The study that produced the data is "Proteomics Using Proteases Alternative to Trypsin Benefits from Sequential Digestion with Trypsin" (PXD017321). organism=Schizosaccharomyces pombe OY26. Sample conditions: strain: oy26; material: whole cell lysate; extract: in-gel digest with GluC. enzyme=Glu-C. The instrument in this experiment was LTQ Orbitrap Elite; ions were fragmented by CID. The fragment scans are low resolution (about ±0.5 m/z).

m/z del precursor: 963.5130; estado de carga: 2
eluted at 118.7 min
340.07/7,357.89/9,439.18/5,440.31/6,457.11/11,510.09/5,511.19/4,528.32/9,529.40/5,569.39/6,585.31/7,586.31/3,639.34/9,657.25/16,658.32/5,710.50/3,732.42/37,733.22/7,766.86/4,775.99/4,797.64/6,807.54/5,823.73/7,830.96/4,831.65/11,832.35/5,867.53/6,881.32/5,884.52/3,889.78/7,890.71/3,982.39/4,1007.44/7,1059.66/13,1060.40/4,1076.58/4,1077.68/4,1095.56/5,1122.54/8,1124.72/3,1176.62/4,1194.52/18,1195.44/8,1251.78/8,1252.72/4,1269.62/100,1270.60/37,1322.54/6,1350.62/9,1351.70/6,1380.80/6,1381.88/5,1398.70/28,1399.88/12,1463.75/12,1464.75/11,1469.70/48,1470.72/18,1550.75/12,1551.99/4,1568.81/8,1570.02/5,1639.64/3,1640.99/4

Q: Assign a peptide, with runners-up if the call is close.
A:
1. SAQAVAEPLDLVRLSLDE [0.99]

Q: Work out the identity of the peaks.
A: 340.07 b(4)-18, 357.89 b(4), 439.18 b(5)-18, 440.31 b(5)-17, 457.11 b(5), 510.09 b(6)-18, 528.32 b(6), 639.34 b(7)-18, 657.25 b(7), 658.32 b(7) isotope, 732.42 y(6), 733.22 y(6) isotope, 831.65 y(7), 867.53 b(9), 884.52 y(16)(2+), 982.39 b(10), 1059.66 y(9), 1077.68 b(11)-18, 1095.56 b(11), 1176.62 b(12)-18, 1194.52 b(12), 1195.44 b(12) isotope, 1251.78 y(11)-18, 1269.62 y(11), 1270.60 y(11) isotope, 1350.62 b(13), 1351.70 b(13) isotope, 1380.80 y(12)-18, 1381.88 y(12)-18 isotope, 1398.70 y(12), 1399.88 y(12) isotope, 1463.75 b(14), 1464.75 b(14) isotope, 1469.70 y(13), 1470.72 y(13) isotope, 1550.75 b(15), 1568.81 y(14)

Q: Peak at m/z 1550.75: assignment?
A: That peak, m/z 1550.75, is b(15): the first 15 residues (SAQAVAEPLDLVRLS), charge 1+.

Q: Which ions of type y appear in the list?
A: y6, y7, y9, y11, y12, y13, y14 and y16.

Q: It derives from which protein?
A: LSM complex subunit lsm3 (lsm3, Q9Y7M4), residues 3 to 20.